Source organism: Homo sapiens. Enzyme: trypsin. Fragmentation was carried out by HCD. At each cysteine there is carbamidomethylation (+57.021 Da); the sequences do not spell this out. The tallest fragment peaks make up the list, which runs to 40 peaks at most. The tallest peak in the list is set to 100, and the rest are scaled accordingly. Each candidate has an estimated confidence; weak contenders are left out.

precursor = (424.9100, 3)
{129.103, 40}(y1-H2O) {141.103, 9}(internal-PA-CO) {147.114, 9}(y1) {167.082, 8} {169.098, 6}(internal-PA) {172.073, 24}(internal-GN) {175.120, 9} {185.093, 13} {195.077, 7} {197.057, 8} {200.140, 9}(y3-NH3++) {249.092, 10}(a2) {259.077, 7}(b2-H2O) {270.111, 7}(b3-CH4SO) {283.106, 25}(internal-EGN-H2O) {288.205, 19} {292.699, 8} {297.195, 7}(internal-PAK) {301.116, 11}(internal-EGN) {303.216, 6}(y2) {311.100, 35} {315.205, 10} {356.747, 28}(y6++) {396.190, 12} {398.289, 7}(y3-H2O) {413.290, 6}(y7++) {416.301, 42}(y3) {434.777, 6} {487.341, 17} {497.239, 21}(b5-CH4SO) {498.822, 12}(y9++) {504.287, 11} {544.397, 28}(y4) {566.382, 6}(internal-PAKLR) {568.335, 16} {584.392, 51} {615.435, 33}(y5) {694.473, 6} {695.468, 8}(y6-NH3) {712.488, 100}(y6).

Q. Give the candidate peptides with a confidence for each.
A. M[Oxidation]EGNLPAKLRK, very strong, 99%

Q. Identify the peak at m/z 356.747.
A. m/z 356.747 is labelled y6++, which refers to the last 6 residues (PAKLRK), charge 2+.

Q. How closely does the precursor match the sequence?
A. Against the calculated m/z of 424.9079, the error is +4.8 ppm.